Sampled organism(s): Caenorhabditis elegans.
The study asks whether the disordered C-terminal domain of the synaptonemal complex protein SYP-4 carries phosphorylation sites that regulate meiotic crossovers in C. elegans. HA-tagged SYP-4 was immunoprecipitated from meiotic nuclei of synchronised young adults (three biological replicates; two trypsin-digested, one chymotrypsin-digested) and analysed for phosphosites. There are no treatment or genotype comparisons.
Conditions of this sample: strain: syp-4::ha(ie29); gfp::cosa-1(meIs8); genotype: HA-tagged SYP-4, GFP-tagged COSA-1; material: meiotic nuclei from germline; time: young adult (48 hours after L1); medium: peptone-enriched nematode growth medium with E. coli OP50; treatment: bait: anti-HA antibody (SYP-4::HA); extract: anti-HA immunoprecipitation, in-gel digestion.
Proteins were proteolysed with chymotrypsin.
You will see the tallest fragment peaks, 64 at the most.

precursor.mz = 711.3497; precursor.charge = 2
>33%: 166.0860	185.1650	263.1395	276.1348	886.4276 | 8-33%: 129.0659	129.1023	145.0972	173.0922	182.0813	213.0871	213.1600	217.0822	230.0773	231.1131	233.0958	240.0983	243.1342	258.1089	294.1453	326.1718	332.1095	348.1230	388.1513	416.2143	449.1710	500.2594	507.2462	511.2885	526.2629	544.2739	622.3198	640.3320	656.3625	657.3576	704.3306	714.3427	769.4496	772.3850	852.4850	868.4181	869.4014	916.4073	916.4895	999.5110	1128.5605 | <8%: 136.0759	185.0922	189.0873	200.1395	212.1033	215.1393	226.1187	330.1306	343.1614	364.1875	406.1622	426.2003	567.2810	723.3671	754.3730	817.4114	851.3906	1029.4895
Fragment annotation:
y1 +F	166.0860
y2 +Q	294.1453
b2 +AT	173.0922
b4 +DK	416.2143
b5 +Q	544.2739
b6 +L	657.3576
b7 +D	772.3850
b8 +N	886.4276
b9 +L	999.5110
b9(2+)	500.2594
b10 +E	1128.5605
y2-H2O	276.1348
y3-NH3	406.1622
b5-H2O	526.2629
b6-NH3	640.3320
b7-H2O	754.3730
b8-H2O	868.4181
b8-NH3	869.4014
a2	145.0972
internal LDN	343.1614
ID: ATDKQLDNLEQF
Match confidence: almost certain, 99%
Modified residues: none | Elemental formula: C61H96N16O23 | Calculated mass: 1420.6834 Da | Mass error: +1.0 ppm | Bonds covered: 9 of 11 | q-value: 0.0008